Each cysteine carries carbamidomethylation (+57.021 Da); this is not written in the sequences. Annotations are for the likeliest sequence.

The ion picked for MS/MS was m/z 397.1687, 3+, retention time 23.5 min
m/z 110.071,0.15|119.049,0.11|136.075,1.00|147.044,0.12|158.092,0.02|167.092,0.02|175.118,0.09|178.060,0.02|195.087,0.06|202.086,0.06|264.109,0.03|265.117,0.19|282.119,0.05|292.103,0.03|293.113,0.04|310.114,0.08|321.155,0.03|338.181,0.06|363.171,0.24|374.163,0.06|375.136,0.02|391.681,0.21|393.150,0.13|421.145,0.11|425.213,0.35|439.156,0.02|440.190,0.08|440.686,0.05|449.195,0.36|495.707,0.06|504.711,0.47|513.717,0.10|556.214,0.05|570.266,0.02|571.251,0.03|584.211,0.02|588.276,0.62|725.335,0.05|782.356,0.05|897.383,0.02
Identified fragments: [(175.118, "y1"), (338.181, "y2"), (425.213, "y3"), (588.276, "y4"), (725.335, "y5"), (363.171, "y5^2+"), (782.356, "y6"), (391.681, "y6^2+"), (897.383, "y7"), (449.195, "y7^2+"), (513.717, "y8^2+"), (293.113, "b2"), (158.092, "y1-NH3"), (321.155, "y2-NH3"), (570.266, "y4-H2O"), (571.251, "y4-NH3"), (440.190, "y7-H2O^2+"), (440.686, "y7-NH3^2+"), (504.711, "y8-H2O^2+"), (584.211, "b5-H2O"), (265.117, "a2"), (167.092, "int(GH-CO)"), (195.087, "int(GH)"), (310.114, "int(N(deam)GH)"), (439.156, "int(EN(deam)GH)"), (110.071, "imm(H)"), (136.075, "imm(Y)")]
Leading candidate: YEN(deam)GHYSYR - 0.99
Chemical formula: C53H68N14O18; Precursor mass error: +0.6 ppm; Backbone bonds with an ion: 8 of 8; Observed mass: 1188.484 Da; Residues whose order the peaks leave open: none

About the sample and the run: In terms of species, the sample is from Homo sapiens. The proteins had been digested by trypsin. Fragmentation: HCD.